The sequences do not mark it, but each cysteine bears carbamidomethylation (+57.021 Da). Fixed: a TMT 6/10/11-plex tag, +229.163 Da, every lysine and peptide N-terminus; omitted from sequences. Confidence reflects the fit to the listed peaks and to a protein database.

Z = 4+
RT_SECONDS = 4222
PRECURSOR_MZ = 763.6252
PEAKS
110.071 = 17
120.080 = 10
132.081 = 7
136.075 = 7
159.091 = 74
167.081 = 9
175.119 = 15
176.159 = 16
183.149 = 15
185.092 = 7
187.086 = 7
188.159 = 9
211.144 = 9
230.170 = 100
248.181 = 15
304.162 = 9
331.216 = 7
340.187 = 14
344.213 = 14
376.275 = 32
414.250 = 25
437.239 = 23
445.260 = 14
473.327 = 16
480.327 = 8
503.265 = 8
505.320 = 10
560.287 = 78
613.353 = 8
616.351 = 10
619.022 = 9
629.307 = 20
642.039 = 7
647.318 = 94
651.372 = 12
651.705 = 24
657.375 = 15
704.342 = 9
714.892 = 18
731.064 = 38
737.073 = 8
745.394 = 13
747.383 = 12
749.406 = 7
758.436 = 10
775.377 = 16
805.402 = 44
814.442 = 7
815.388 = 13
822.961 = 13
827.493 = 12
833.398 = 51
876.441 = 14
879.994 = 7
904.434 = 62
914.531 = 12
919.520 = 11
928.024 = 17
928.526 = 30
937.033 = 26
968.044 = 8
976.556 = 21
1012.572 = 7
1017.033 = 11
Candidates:
- NTDSWAPPLEIVNHRS[Phospho]PS[Phospho]REK (very strong)
Calculated monoisotopic mass: 3050.4782 Da | Intensity explained: 58% | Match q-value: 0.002 | Source protein: Ribonuclease 3 (DROSHA, Q9NRR4) | Location: 340-360 | Precursor neutral mass: 3050.472 Da | Residues whose order the peaks leave open: P7-S18
Annotation:
110.07 immonium H
159.09 immonium W
183.15 internal PL-CO
211.14 internal PL
230.17 tag ion
331.22 y3++
340.19 internal PLE
344.21 b1
376.28 y1
414.25 y5-H3PO4++
437.24 internal PPLE
445.26 b2
505.32 y2
560.29 b3
629.31 b4-H2O
647.32 b4
805.40 a5
815.39 b5-H2O
827.49 y5-H3PO4
833.40 b5
876.44 a6
904.43 b6

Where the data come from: Species of origin: Homo sapiens. The sample: material: biliary tract cancer cells; strain: KKU-213; time: 30 min; extract: Fe(III)-IMAC phosphopeptide enrichment. Protease for the digest: trypsin. Note that the instrument was Q Exactive.